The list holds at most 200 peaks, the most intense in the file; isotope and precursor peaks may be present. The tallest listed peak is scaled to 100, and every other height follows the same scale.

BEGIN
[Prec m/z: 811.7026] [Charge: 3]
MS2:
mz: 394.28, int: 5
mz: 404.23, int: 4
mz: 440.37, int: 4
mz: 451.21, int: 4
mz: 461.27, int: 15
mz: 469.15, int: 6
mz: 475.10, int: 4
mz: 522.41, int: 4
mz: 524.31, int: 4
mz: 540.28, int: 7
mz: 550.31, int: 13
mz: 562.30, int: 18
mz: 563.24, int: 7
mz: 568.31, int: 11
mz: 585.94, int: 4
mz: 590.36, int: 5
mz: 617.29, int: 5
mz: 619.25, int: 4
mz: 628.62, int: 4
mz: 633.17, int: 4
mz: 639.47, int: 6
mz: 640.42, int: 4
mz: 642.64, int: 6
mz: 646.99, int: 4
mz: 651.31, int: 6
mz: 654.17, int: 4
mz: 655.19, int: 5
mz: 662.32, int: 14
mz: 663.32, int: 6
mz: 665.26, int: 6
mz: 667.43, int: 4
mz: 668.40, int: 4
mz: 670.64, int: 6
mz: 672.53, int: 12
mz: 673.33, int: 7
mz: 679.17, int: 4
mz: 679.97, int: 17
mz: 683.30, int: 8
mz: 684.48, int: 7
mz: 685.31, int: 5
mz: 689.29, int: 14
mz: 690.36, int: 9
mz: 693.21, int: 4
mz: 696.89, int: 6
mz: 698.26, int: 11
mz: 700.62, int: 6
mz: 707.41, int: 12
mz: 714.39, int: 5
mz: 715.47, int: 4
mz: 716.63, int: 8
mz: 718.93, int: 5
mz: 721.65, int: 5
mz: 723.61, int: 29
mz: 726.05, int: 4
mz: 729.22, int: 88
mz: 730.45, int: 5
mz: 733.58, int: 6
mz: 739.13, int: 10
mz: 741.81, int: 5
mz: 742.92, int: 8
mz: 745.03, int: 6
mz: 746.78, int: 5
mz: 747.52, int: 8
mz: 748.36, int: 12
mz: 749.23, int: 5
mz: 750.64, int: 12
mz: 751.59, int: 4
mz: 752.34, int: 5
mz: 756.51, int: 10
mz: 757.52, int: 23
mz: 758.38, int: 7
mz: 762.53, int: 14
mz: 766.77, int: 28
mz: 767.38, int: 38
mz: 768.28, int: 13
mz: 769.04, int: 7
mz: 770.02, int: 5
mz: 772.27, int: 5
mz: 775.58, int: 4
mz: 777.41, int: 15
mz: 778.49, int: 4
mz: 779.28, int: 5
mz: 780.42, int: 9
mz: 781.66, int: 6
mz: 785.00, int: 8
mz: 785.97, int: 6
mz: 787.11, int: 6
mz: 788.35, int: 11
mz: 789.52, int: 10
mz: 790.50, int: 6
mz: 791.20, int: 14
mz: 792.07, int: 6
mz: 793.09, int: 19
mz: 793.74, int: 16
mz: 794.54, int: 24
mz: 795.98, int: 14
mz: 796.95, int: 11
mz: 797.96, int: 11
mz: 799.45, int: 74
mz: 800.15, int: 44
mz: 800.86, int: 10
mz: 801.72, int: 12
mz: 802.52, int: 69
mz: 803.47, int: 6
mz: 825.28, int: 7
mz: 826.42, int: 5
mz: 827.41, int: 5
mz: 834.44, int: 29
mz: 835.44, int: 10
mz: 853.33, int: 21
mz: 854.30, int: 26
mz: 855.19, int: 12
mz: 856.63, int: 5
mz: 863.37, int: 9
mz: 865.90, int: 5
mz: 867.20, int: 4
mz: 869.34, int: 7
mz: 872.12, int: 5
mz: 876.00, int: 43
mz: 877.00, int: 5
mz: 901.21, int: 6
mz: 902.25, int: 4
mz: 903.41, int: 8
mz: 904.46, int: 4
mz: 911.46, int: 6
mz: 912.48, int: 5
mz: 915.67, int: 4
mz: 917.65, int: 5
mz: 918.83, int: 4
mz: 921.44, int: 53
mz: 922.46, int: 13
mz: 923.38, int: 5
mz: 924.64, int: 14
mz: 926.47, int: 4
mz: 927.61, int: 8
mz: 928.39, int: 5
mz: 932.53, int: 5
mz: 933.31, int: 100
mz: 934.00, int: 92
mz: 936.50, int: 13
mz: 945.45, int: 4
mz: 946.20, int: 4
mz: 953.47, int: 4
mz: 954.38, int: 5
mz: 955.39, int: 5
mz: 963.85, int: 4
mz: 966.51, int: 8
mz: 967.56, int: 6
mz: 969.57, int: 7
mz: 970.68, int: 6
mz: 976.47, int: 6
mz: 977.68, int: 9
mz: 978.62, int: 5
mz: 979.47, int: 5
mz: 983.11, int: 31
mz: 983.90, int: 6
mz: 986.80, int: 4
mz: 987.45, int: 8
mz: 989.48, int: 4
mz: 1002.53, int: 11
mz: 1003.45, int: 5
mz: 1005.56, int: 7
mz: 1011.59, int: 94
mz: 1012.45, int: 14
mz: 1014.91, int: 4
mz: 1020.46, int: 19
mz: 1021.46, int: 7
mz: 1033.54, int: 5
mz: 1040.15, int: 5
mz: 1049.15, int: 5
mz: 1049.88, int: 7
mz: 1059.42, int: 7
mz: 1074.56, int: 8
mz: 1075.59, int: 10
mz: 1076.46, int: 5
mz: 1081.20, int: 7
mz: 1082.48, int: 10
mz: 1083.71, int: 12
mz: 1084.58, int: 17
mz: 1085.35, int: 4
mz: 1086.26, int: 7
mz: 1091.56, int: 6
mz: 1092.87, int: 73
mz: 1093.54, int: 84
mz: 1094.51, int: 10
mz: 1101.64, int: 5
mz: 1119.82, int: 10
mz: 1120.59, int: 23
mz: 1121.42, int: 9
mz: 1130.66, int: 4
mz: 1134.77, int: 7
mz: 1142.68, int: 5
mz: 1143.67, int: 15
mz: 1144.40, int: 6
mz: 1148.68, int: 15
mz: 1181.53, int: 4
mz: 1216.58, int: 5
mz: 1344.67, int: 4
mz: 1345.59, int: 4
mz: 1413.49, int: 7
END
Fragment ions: none made
Proposed peptides: unidentified
Measured neutral mass: 2432.086 Da

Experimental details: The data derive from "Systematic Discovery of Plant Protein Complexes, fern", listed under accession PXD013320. Material from Ceratopteris richardii was analysed. Proteins were proteolysed with trypsin. The instrument used was Orbitrap Fusion. Fragment tolerance: 0.5 m/z.